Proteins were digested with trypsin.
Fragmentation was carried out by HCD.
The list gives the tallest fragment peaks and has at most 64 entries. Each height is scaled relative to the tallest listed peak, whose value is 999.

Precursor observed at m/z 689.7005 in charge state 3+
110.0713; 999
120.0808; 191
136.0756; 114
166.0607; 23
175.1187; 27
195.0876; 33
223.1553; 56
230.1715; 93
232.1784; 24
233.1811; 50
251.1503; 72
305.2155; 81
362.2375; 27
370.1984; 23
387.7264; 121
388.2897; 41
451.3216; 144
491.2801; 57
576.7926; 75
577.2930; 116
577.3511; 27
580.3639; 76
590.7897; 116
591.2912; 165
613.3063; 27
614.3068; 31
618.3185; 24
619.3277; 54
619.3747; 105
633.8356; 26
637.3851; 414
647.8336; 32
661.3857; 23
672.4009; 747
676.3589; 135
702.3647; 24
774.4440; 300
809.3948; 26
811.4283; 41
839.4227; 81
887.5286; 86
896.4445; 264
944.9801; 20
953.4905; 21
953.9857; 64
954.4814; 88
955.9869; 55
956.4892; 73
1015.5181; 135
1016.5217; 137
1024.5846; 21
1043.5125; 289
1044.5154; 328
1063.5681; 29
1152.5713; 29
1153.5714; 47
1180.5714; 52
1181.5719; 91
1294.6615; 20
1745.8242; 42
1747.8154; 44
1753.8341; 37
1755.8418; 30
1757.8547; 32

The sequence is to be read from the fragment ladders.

The precursor's neutral mass is 2066.080 Da, given m/z 689.7005 and charge 3+.

Stepping through the y ions from the C-terminus, beginning from water plus a proton (19.018):
y1 451.3216: +432.3038 = K(+304.21)
y2 580.3639: +129.0423 = E
y3 637.3851: +57.0212 = G
y4 774.4440: +137.0589 = H
y5 887.5286: +113.0846 = L/I
y6 1024.5846: +137.0560 = H
Intact peptide (MH+) less the final y ion: 1042.50 = a stretch of undetermined residues

b series read N-terminus first; origin at a proton (1.007):
b1 362.2375: +361.2302 = G with the terminal +304.21
b2 491.2801: +129.0426 = E
b4 676.3589: +185.0788 = tentatively A + N, or G + Q, order unknown
b5 839.4227: +163.0638 = Y
b6 896.4445: +57.0218 = G
b7 1043.5125: +147.0680 = F
b8 1180.5714: +137.0589 = H

These singly charged ions give only part of the sequence: (tmtpro)-GE{185.0788}YGFHLHGEK(tmtpro). Mass does not tell L from I, so L stands for either.

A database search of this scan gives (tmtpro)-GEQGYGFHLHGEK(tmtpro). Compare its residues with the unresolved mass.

QG accounts for the 185.0788 gap (calc. 185.080).
Whole peptide: calculated 2066.083 Da, measured 2066.080.

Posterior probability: 99%
Peak labels: y1 at 451.3216, y2 at 580.3639, y3 at 637.3851, y4 at 774.4440, y4^2+ at 387.7264, y5 at 887.5286, y6 at 1024.5846, b1 at 362.2375, b2 at 491.2801, b4 at 676.3589, b5 at 839.4227, b6 at 896.4445, b7 at 1043.5125, b8 at 1180.5714, b8^2+ at 590.7897, y3-H2O at 619.3747, a5 at 811.4283, a7 at 1015.5181, a8 at 1152.5713, int. HG at 195.0876, int. HL-CO at 223.1553, int. HL at 251.1503, imm. H at 110.0713, imm. F at 120.0808, imm. Y at 136.0756, cleaved tag at 305.2155, b8^2+ M+1 at 591.2912, a7 M+1 at 1016.5217, b7 M+1 at 1044.5154